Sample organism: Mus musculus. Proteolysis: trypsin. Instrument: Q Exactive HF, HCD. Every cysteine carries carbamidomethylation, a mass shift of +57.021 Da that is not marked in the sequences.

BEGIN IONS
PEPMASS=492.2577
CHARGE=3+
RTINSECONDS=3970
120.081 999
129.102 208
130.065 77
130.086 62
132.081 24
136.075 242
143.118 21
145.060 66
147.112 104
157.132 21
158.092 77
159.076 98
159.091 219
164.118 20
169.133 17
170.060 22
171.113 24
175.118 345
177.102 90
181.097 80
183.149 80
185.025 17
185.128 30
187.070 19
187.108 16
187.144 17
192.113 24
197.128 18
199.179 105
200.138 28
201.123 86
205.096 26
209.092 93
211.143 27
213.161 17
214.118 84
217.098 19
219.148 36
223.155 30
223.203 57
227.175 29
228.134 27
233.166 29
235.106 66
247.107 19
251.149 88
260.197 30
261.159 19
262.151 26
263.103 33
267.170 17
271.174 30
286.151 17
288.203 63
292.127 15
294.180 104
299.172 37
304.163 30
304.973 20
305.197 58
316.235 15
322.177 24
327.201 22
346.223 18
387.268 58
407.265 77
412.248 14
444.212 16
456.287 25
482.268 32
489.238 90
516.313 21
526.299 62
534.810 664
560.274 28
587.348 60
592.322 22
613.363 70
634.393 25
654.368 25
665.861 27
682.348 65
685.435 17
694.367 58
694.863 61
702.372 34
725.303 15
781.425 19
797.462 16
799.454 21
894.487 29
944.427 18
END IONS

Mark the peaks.
175.118 [y1], 288.203 [y2], 387.268 [y3], 516.313 [y4], 587.348 [y5], 294.180 [y5^2], 702.372 [y6], 534.810 [y9^2], 592.322 [y10^2], 665.861 [y11^2], 694.367 [y12^2], 145.060 [b2], 292.127 [b3], 158.092 [y1-NH3], 271.174 [y2-NH3], 526.299 [y9-NH3^2], 159.076 [int. DA-CO], 177.102 [int. GF-CO], 183.149 [int. PL-CO], 187.070 [int. DA], 205.096 [int. GF], 211.143 [int. PL], 213.161 [int. VL], 235.106 [int. FD-CO], 263.103 [int. FD], 482.268 [int. DPLR], 682.348 [int. PLRDAE], 120.081 [imm(F)], 694.863 [y12^2+i]

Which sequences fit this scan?
  SGFDPLRDAEVLR: confident, 99%

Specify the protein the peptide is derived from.
Annexin A11 (Anxa11, P97384), residues 196 to 208.

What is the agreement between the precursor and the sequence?
The calculated m/z equals 492.2598; accordingly, the error equals -4.3 ppm.

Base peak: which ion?
m/z: 120.081 | Ion: imm(F) | Description: the immonium ion of phenylalanine